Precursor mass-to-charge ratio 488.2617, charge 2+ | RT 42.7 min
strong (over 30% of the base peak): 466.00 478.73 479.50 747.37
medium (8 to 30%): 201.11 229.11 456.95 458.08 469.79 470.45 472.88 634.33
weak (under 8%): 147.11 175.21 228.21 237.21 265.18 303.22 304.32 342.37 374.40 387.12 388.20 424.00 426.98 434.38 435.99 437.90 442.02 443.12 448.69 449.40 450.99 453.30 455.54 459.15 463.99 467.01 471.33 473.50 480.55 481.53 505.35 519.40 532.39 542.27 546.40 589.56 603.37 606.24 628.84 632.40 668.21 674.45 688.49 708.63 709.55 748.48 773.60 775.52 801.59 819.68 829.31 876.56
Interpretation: VELEAMGVK
Confidence: 99%
Mods: none; Molecular formula: C42H74N10O14S; Precursor error: -1.9 ppm; Explained intensity: 35%; Cleavages seen: 6 of 8; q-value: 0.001; Source protein: 3-oxoacyl-[acyl-carrier-protein] reductase (fabG, A0A0N7IAW6); Protein positions: 49-57; Protein's organism: Bacteroides thetaiotaomicron
Peak annotations: 747.37 [y7], 229.11 [b2], 634.33 [y6], 201.11 [a2], 505.35 [y5], 876.56 [y8], 434.38 [y4], 342.37 [b3], 228.21 [y2-H2O], 303.22 [y3], 748.48 [y7 isotope]

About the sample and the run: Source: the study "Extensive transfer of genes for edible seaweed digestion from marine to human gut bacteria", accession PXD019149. Organism: Bacteroides thetaiotaomicron. Cells harvested in mid-exponential phase; soluble proteome by sonication, then SDS-PAGE with 10 gel slices and trypsin digestion; nano-UPLC C18 reversed-phase on LTQ-Orbitrap. The sample: strain: 3731. The proteins underwent trypsin digestion. Acquired on LTQ Orbitrap Classic with CID. MS2 resolution: low (0.5 m/z tolerance).